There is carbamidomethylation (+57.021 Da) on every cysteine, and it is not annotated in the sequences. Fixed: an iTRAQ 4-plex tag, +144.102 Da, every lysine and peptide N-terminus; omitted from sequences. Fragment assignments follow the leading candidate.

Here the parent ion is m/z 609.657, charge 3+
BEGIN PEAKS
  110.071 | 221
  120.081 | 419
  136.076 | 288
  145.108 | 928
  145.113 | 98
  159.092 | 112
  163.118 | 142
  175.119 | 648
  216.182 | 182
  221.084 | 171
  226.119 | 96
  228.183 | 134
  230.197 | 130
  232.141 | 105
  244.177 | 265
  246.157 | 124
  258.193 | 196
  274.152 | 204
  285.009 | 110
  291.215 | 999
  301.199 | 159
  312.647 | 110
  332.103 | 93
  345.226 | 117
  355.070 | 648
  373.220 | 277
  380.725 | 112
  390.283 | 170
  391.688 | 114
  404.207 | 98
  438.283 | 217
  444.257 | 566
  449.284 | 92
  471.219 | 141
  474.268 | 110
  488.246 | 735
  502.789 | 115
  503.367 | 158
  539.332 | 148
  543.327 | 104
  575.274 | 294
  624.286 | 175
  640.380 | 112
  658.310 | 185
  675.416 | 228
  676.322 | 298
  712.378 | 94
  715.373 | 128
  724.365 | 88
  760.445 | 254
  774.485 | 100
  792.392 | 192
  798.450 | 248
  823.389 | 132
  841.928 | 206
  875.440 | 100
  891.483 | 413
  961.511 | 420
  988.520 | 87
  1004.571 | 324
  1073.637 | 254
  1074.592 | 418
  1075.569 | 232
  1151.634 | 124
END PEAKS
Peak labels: {"175.119": "y1 +R", "488.246": "y4 +PSE", "760.445": "y5 +K", "380.725": "y5²⁺", "891.483": "y6 +M", "1004.571": "y7 +L", "502.789": "y7²⁺", "1151.634": "y8 +F", "712.378": "y11²⁺ +GNT", "792.392": "y12²⁺ +C", "244.177": "b1 +V", "404.207": "b2 +C", "575.274": "b4 +GN", "676.322": "b5 +T", "823.389": "b6 +F", "471.219": "y4-NH3", "658.310": "b5-H2O", "216.182": "a1", "332.103": "int CGN", "120.081": "imm. F", "145.108": "whole tag"}
Potential peptides: {"VCGNTFLMKPSER": "firm, 99%"}
Modifications: only the fixed ones
Elemental formula: C73[13C]6H131N21[15N]2O22S2
Monoisotopic mass: 1825.9422 Da
Backbone bonds with an ion: 9 of 12
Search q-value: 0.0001
Source protein: Methylmalonate-semialdehyde/malonate-semialdehyde dehydrogenase [acylating], mitochondrial (Aldh6a1, Q9EQ20)
Protein positions: 201-213
Taxon: Mus musculus
Measured neutral mass: 1825.949 Da
Specificity: one end was not made by the enzyme

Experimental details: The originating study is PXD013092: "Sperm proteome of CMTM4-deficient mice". This one is from Mus musculus. Conditions of this sample: material: sperm; itraq mix: Cmtm4 knockout and wild type. Enzymatic digestion was performed using trypsin. The experiment used Q Exactive as its mass spectrometer.